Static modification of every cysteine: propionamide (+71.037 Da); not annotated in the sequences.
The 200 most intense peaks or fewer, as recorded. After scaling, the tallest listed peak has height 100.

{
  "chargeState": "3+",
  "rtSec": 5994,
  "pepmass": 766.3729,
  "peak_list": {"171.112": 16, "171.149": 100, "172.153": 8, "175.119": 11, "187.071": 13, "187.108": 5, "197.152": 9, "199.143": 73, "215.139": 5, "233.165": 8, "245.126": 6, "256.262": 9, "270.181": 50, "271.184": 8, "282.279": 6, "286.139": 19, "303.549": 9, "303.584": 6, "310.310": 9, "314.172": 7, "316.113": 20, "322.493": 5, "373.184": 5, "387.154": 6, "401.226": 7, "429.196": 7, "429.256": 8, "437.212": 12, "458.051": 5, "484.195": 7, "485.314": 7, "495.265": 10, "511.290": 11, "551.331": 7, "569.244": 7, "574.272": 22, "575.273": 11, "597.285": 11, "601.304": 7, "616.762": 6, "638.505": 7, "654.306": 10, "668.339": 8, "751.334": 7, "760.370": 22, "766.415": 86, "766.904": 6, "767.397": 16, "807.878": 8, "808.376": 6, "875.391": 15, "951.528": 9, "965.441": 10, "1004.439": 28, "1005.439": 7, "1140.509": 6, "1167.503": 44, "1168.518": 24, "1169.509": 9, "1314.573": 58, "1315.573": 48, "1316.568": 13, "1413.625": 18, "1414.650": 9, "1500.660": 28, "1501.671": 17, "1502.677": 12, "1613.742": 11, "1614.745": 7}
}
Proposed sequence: VVAVDAELSVFYEDSVHFDR [99%]
PTMs: none
Formula: C104H153N25O34
Precursor error: -1.9 ppm
Explained intensity: 64%
Bond coverage: 13 of 19
Protein: Xylulose kinase (XYLB, Q3SYZ6)
Organism: Bos taurus
Precursor neutral mass: 2296.097 Da
Fragment assignments:
mz,ion
171.11,int. VA
171.15,a2
172.15,a2 isotope
175.12,y1
187.07,int. DA
187.11,int. SV
199.14,b2
270.18,b3
271.18,b3 isotope
286.14,int. AVD
314.17,int. AEL
316.11,int. DAE
429.20,y7-H2O^2
437.21,y3
574.27,y4
575.27,y4 isotope
760.37,y6
875.39,y7
1004.44,y8
1005.44,y8 isotope
1167.50,y9
1314.57,y10
1315.57,y10 isotope
1316.57,y10 2nd isotope
1413.63,y11
1500.66,y12
1501.67,y12 isotope
1502.68,y12 2nd isotope
1613.74,y13
1614.75,y13 isotope

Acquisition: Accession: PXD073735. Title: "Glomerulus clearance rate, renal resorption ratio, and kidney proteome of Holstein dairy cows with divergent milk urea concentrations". This sample is of Bos taurus origin. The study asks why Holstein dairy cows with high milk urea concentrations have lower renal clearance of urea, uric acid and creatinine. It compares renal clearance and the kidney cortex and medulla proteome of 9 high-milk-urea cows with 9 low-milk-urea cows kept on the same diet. Proteins were subjected to digestion with trypsin. Note that the instrument was Q Exactive HF.